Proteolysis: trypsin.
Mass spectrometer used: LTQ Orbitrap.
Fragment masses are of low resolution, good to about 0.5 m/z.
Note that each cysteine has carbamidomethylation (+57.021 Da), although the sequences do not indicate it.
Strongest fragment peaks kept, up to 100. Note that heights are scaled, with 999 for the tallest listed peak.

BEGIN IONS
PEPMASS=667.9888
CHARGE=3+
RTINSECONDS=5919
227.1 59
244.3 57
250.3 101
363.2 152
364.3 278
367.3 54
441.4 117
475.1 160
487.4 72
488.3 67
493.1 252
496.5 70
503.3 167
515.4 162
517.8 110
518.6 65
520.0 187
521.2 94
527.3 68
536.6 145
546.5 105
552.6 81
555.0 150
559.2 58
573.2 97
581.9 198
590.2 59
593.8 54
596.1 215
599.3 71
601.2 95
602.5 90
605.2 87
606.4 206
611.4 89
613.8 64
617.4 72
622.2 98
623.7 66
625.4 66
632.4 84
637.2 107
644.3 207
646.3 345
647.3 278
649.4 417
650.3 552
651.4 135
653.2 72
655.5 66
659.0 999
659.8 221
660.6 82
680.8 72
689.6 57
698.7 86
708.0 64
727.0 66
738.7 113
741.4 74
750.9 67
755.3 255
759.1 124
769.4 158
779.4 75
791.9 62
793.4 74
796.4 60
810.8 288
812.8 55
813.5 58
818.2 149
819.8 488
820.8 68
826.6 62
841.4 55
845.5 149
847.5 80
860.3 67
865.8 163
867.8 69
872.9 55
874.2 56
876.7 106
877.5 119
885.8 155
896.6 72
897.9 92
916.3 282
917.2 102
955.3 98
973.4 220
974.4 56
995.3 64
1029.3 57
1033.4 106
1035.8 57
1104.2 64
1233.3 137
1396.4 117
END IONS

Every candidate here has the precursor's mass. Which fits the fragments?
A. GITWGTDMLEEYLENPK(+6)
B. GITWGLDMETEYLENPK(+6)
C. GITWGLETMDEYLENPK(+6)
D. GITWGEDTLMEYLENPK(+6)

Selected: D, GITWGEDTLMEYLENPK(+6). Ion matches (b and y): 12 for A, 13 for B, 14 for C and 17 for D.

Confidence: firm, 99%
Peak labels:
- y2, 250.3
- y3, 364.3
- y4, 493.1
- y5, 606.4
- y6, 769.4
- y8, 1029.3
- y8++, 515.4
- y10++, 622.2
- y14++, 865.8
- b6, 644.3
- b7, 759.1
- b8, 860.3
- b9, 973.4
- b11++, 617.4
- b12++, 698.7
- b13++, 755.3
- b14++, 819.8
- b15++, 876.7
- b14-H2O++, 810.8
- y15++ or b16-H2O++, 916.3
- b9 iso1, 974.4